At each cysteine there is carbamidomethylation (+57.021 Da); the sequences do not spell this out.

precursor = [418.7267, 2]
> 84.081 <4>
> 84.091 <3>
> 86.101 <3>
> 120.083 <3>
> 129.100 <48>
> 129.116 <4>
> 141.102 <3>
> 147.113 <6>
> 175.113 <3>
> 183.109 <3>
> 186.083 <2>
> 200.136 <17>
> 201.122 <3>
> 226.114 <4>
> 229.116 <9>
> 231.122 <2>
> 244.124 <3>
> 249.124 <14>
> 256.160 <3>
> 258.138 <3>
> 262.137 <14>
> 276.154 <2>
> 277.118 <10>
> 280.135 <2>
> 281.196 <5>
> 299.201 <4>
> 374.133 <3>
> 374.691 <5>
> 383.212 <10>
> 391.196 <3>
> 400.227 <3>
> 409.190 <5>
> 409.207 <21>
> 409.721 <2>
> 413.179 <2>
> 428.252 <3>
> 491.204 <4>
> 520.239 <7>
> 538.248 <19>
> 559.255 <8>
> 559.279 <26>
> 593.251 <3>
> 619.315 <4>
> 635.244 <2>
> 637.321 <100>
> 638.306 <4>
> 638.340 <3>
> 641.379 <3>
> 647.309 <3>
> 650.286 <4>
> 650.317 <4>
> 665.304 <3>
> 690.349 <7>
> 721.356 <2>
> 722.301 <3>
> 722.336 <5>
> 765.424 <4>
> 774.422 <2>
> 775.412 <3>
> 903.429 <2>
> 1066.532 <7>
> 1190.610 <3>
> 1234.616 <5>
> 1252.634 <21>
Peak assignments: 147.113 y1 +K | 262.137 y2 +D | 409.207 y3 +F | 538.248 y4 +E | 637.321 y5 +V | 765.424 y6 +K | 383.212 y6++ | 200.136 b2 +AK | 428.252 b4 +VE | 690.349 b6 +FD | 391.196 y3-H2O | 520.239 y4-H2O | 619.315 y5-H2O | 374.691 y6-NH3++ | 183.109 b2-NH3 | 281.196 b3-H2O | 409.721 precursor-H2O++ | 249.124 internal EF-CO | 277.118 internal EF | 84.081 immonium K-NH3 | 120.083 immonium F
Best hit: AKVEFDK (prob. 0.99)
Modified residues: none
Formula: C38H61N9O12
Mass error: -6.1 ppm
Matched intensity: 53%
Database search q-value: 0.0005

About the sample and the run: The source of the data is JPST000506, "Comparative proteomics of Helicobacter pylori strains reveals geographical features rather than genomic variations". Conditions of this sample: organism: Helicobacter pylori. Protease for the digest: trypsin.